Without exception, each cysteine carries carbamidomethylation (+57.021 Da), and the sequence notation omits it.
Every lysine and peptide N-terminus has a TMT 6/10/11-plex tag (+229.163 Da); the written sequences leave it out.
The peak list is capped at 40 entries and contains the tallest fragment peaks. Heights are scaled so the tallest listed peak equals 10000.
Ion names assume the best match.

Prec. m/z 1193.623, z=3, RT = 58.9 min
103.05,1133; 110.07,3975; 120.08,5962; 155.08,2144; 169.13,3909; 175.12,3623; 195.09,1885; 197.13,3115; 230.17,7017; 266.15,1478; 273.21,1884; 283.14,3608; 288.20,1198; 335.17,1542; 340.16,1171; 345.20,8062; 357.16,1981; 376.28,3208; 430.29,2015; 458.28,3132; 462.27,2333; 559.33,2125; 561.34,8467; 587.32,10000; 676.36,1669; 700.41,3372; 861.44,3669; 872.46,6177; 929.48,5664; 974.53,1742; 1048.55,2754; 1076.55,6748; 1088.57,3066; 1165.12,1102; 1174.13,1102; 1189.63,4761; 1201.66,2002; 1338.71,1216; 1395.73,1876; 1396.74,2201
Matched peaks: 175.12 is y_1, 288.20 is y_2, 462.27 is y_4, 561.34 is y_5, 676.36 is y_6, 861.44 is y_8, 974.53 is y_9, 1088.57 is y_10, 1201.66 is y_11, 1338.71 is y_12, 1395.73 is y_13, 345.20 is b_1, 458.28 is b_2, 587.32 is b_3, 700.41 is b_4, 872.46 is b_6, 929.48 is b_7, 1076.55 is b_8, 1189.63 is b_9, 430.29 is a_2, 559.33 is a_3, 1048.55 is a_8, 155.08 is int(GP), 169.13 is int(PV-CO), 195.09 is int(GH), 197.13 is int(PV), 283.14 is int(PGQ), 340.16 is int(GPGQ), 357.16 is int(PVC), 110.07 is imm. H, 120.08 is imm. F, 230.17 is intact tag, 1396.74 is y_13 isotope
Peptide: DIEIGDGFLPVCSLGPGQVGHLNLGQDVSSLR
Reliability: high, 99%
Modifications: only the fixed ones; Elemental formula: C153[13C]4H253N42[15N]O50S; Share of listed intensity explained: 91%; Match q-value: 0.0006; From protein: Ryanodine receptor 1 (Ryr1, E9PZQ0); Species: Mus musculus; Precursor neutral mass: 3577.847 Da

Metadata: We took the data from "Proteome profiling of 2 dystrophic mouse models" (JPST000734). Derived from Mus musculus. Recorded for this sample: strain: C57BL/6 background; material: tibialis anterior muscle; health: mixed: healthy and Duchenne muscular dystrophy models; time: 16 weeks of age; multiplexed genotypes: wild type, mdx, mdx52 (3 mice each); fraction: IEF fraction 24. Proteins were proteolysed with trypsin. Instrument = Q Exactive; fragmentation = HCD.